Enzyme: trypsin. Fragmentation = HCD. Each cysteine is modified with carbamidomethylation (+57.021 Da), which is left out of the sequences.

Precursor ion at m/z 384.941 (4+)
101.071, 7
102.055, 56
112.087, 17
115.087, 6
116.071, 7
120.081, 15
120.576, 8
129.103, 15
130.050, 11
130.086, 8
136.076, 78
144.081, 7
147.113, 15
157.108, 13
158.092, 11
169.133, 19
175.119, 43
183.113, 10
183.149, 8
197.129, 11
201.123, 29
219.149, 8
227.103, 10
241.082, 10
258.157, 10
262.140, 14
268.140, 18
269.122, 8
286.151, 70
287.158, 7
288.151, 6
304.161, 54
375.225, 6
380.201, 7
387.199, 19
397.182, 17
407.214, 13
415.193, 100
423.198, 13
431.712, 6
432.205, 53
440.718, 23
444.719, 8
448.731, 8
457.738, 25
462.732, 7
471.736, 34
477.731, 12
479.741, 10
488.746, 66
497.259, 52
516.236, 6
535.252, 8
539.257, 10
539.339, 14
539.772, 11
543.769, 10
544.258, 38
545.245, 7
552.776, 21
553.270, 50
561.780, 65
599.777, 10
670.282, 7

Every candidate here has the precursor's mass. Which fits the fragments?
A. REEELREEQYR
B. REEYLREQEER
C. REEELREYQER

C, which is REEELREYQER. Count the b and y ions that match: 8 for A, 7 for B and 10 for C.

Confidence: 99%
Ion assignments: 415.19 -> b_3+; 136.08 -> imm(Y); 286.15 -> b_2+; 488.75 -> y_7-NH3++; 561.78 -> y_8++; 102.06 -> imm(E); 304.16 -> y_2+; 432.21 -> y_6-NH3++; 497.26 -> y_7++; 553.27 -> b_8++; 175.12 -> y_1+; 544.26 -> b_8-H2O++; 471.74 -> b_7++; 440.72 -> y_6++; 552.78 -> y_8-H2O++; 387.20 -> a_3+; 268.14 -> b_2-H2O+; 112.09 -> imm(R-NH3); 397.18 -> b_3-H2O+; 407.21 -> b_6++; 157.11 -> y_1-H2O+; 158.09 -> y_1-NH3+; 258.16 -> a_2+; 269.12 -> b_2-NH3+; 462.73 -> b_7-H2O++; 101.07 -> imm(Q); 431.71 -> y_6-H2O++